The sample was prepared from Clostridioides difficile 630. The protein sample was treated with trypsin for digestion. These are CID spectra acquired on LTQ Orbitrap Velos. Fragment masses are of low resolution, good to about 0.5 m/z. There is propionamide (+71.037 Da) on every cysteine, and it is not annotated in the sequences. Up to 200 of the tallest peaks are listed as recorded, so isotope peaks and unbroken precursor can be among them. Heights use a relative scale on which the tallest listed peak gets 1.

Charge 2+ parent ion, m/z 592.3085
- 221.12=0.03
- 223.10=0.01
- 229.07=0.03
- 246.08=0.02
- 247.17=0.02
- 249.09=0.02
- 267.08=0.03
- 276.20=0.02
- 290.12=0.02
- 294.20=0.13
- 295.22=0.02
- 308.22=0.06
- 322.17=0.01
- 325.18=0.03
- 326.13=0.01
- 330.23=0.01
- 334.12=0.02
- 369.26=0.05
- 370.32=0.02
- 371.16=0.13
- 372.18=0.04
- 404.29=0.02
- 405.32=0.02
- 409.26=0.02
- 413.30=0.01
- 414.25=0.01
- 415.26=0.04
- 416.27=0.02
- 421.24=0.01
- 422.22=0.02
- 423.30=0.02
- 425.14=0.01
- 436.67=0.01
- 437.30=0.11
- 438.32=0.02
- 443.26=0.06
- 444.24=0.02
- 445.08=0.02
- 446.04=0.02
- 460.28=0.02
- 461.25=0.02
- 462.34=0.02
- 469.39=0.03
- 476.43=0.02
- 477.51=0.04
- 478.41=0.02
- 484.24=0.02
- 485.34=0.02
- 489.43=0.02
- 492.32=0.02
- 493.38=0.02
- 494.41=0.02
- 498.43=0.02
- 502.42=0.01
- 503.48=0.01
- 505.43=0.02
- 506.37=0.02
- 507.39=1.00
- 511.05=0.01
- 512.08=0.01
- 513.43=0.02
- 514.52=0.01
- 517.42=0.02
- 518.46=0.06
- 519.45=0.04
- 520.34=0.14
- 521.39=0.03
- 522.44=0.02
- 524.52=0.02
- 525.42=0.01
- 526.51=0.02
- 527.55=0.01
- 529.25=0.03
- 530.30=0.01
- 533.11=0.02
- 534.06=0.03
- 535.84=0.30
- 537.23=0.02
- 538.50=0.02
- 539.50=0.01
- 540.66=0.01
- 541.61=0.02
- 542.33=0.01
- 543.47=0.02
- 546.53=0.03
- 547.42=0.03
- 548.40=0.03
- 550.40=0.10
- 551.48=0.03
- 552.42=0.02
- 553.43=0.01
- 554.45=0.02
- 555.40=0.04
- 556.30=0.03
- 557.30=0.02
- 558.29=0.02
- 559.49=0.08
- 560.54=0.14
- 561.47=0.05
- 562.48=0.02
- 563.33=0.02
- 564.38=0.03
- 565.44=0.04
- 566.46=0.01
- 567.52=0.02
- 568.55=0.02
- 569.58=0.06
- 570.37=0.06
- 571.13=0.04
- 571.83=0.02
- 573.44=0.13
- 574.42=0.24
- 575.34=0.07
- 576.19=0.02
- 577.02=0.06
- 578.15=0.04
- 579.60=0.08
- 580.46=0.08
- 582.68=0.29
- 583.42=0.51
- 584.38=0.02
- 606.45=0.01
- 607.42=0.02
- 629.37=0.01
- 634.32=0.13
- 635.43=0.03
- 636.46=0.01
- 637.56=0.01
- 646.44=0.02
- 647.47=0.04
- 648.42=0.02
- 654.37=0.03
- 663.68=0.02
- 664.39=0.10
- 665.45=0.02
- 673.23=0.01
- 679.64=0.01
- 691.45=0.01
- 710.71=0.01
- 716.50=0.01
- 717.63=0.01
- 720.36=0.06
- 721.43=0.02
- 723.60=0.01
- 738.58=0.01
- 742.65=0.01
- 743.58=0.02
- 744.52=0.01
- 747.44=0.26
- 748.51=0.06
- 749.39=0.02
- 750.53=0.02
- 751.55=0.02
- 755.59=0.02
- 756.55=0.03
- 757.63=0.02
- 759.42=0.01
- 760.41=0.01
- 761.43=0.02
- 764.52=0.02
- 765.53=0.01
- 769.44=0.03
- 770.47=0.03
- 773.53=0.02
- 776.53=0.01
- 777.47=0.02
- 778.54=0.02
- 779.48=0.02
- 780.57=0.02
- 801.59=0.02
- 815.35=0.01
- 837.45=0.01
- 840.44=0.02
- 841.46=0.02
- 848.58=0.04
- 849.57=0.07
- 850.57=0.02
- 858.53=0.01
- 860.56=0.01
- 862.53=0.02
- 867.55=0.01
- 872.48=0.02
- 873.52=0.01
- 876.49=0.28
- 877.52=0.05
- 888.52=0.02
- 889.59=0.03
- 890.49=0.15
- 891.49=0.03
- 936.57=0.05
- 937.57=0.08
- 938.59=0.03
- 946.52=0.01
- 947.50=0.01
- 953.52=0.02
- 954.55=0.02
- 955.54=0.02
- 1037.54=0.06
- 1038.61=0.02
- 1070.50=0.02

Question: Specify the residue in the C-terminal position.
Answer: K (lysine).

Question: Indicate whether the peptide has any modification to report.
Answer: No, none.

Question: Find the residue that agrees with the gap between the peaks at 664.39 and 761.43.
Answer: The separation is 97.04, consistent with proline (P) at residue mass 97.05.

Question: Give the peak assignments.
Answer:
ion	m/z
b3-H2O	290.12
y2	294.20
b3	308.22
a4	409.26
y3	423.30
b4	437.30
b4 iso1	438.32
y8++	507.39
y4	520.34
y4 iso1	521.39
y9++	535.84
b5	550.40
b5 iso1	551.48
precursor-H2O++	583.42
y5	634.32
y5 iso1	635.43
b6-H2O	646.44
b6	664.39
b6 iso1	665.45
y6	747.44
y6 iso1	748.51
b7	761.43
b8-H2O	872.48
b8-H2O iso1	873.52
y7	876.49
y7 iso1	877.52
b8	890.49
b8 iso1	891.49
b9	1037.54
b9 iso1	1038.61

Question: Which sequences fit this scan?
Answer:
1. IGHEINPEFK: high